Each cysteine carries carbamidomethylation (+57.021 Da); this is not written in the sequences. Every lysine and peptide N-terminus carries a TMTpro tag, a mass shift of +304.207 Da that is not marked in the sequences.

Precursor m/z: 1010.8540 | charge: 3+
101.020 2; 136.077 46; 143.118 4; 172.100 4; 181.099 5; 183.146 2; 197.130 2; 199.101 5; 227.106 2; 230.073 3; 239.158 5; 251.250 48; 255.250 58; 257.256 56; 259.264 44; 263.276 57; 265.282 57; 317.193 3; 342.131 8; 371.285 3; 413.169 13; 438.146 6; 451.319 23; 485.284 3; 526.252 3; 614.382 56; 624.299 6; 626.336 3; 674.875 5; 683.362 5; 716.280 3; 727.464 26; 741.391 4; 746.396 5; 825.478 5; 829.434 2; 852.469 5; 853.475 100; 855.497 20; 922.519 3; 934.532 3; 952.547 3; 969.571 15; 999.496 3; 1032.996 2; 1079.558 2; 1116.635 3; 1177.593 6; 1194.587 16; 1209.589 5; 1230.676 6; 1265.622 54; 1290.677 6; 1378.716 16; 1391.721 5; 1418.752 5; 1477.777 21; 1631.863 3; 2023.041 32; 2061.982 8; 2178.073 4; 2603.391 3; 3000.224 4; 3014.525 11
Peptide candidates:
1) SQYGLPEDAIVYCNFNQLYK (firm)
Mods: only the fixed ones; Formula: C126[13C]14H210N28[15N]4O40S; Calculated monoisotopic mass: 3029.5454 Da; Mass error: -1.7 ppm; Bond coverage: 13 of 19; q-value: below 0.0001; Observed mass: 3029.540 Da; Residues whose order the peaks leave open: S1-Y3, G4-L5, P6-E7, Y12-C13, N16-Q17
Interpreted peaks: 136.077 imm(Y); 342.131 internal-PED; 451.319 y1; 485.284 y5^2; 526.252 internal-PEDAI; 614.382 y2; 683.362 b3; 727.464 y3; 825.478 a5; 853.475 b5; 952.547 y5-NH3; 969.571 y5; 1079.558 b7; 1116.635 y6; 1194.587 b8; 1230.676 y7; 1265.622 b9; 1378.716 b10; 1477.777 b11; 2061.982 b15; 2178.073 y15

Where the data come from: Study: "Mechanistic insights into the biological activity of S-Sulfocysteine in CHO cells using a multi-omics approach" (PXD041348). Source organism: Cricetulus griseus. Sample details: run type: fraction series; strain: CHO-K1 GS; material: cells; extract: tryptic peptides, high pH reversed-phase fraction; fraction: fraction 3. The digestion used trypsin. Acquired on timsTOF Pro.